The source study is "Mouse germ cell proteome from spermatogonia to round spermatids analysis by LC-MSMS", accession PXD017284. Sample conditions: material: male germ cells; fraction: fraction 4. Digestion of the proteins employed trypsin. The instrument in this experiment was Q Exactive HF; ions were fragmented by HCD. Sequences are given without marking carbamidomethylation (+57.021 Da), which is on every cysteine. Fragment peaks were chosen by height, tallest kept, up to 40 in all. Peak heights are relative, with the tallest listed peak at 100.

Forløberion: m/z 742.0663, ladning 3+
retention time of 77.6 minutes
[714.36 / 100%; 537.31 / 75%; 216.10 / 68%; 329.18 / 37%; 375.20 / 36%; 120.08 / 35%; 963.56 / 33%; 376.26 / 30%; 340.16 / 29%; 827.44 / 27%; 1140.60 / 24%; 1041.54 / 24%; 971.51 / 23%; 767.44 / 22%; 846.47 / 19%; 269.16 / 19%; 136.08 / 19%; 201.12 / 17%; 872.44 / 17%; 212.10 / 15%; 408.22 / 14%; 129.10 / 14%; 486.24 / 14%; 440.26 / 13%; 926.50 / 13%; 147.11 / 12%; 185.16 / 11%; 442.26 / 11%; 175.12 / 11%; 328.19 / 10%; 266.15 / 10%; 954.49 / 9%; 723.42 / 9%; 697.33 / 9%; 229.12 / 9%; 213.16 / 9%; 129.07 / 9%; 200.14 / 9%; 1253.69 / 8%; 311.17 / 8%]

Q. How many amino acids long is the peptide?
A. 20 residues long.

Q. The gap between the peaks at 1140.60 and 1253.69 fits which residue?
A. The gap comes to 113.09. The residue that fits is leucine or isoleucine (L/I), residue mass 113.08.

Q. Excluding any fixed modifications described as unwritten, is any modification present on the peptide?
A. No reportable modification.

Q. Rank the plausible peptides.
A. TNILSSQQVIVDVLPNQPMK - firm, 99%

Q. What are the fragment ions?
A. 129.10 y1-H2O, 147.11 y1, 185.16 internal VI-CO, 201.12 internal LS, 212.10 internal PN, 213.16 internal VI, 216.10 b2, 311.17 b3-H2O, 328.19 internal IVD, 329.18 b3, 340.16 internal PNQ, 375.20 y3, 442.26 b4, 486.24 y4-NH3, 697.33 y6-NH3, 714.36 y6, 827.44 y7, 872.44 b8, 954.49 b9-NH3, 971.51 b9, 1041.54 y9, 1140.60 y10, 1253.69 y11

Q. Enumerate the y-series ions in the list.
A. y1, y3, y6, y7, y9, y10 and y11.